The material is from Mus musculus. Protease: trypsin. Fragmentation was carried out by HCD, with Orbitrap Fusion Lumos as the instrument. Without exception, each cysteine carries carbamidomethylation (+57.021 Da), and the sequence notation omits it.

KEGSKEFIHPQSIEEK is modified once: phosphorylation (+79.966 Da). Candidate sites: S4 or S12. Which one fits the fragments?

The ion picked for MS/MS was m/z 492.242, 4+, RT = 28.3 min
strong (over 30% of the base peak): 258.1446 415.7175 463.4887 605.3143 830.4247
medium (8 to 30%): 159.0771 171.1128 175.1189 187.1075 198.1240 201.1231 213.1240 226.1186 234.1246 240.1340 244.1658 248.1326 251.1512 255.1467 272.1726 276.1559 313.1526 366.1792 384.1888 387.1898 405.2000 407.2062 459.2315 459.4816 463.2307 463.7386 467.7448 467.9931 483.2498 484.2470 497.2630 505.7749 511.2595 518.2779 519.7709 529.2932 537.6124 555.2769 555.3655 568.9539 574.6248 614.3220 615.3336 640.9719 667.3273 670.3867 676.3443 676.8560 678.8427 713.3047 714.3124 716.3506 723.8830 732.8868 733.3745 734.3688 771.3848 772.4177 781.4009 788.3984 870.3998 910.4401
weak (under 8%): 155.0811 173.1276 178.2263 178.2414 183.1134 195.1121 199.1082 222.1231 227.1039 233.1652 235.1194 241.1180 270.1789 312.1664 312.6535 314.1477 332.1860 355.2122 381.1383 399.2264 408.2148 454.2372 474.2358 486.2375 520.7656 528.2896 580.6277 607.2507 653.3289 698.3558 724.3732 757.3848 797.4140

S4 bears the modification, and the peptide is KEGS[Phospho]KEFIHPQSIEEK. The ions y(7)(2+) at 415.7175, y(10)(2+) at 614.3220 and y(7) at 830.4247 fit S4 and not S12.

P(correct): 0.99
Explained peaks: [(415.72, "y(7)(2+)"), (605.31, "y(5)"), (830.42, "y(7)"), (258.14, "b(2)"), (614.32, "y(10)(2+)"), (276.16, "y(2)"), (519.77, "b(9)-98(2+)"), (407.21, "y(7)-17(2+)"), (733.37, "y(6)"), (467.74, "precursor-98(4+)"), (484.25, "y(8)(2+)"), (240.13, "b(2)-18"), (716.35, "y(6)-17"), (678.84, "y(11)(2+)"), (555.28, "PQSIE internal"), (467.99, "precursor-98(4+) M+1"), (387.19, "y(3)-18"), (405.20, "y(3)"), (788.40, "b(7)-98"), (313.15, "PQS internal"), (518.28, "y(4)"), (384.19, "b(4)-98"), (241.12, "b(2)-17")]